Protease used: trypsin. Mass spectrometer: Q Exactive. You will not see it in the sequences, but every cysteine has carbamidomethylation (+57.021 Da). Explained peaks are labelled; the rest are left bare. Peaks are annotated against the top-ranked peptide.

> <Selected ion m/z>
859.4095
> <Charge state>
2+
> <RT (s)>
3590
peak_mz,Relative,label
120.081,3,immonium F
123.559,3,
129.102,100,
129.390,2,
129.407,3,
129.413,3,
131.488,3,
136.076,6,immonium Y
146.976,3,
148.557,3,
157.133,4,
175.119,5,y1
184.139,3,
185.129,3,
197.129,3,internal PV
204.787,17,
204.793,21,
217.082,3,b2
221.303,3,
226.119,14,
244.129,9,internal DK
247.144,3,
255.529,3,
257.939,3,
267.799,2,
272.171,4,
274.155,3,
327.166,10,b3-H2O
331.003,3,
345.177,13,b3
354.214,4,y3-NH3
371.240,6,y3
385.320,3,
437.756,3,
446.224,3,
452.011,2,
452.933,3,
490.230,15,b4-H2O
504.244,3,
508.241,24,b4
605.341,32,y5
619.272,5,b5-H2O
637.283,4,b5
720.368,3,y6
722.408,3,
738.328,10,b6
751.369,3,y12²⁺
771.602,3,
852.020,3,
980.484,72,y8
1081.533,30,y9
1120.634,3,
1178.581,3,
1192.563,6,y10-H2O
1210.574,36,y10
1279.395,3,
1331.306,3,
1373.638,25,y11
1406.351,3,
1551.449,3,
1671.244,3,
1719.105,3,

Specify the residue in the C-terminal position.
Arginine, symbol R.

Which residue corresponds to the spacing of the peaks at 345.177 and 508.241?
Delta = 163.064; match: tyrosine (Y) (residue mass 163.063).

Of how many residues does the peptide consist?
It has 14 residues.

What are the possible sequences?
TDKYETPYDSFPVR - 99%

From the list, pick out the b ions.
b2, b3, b4, b5 and b6.